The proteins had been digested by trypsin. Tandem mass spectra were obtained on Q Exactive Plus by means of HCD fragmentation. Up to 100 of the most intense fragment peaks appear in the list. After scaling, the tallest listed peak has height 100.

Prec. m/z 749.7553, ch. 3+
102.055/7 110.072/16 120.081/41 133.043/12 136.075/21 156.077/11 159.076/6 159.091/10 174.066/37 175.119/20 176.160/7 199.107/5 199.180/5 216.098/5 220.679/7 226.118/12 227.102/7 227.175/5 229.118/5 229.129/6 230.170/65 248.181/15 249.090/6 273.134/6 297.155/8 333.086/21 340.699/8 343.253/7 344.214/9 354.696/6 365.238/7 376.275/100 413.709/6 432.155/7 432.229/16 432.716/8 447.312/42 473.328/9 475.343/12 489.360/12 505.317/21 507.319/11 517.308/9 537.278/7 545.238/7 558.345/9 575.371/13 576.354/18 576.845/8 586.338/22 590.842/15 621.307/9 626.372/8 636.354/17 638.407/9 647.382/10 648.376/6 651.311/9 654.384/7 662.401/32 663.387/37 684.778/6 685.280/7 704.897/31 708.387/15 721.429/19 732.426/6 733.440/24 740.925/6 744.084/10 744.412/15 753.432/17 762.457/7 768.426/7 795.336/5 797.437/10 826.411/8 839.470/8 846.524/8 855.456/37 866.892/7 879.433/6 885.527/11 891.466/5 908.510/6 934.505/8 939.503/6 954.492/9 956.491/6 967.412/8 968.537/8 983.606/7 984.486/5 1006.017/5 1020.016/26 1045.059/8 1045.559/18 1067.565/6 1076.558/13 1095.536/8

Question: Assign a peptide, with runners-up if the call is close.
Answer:
1) (+229.16)-SDK(+229.16)PFFIN(+0.98)ANFMK(+229.16), almost certain

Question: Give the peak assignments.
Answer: 120.081 (imm. F) | 230.170 (intact tag) | 376.275 (y1) | 432.229 (b2) | 507.319 (y2) | 517.308 (b5^2+) | 590.842 (b6^2+) | 647.382 (b7^2+) | 654.384 (y3) | 704.897 (b8^2+) | 744.084 (precursor-17^3+) | 744.412 (precursor-17^3+ M+1) | 768.426 (y4) | 797.437 (b10^2+) | 839.470 (y5) | 908.510 (y11^2+) | 954.492 (y6) | 1067.565 (y7)

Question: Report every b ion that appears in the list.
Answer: b2, b5, b6, b7, b8 and b10.

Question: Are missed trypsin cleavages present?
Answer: None present.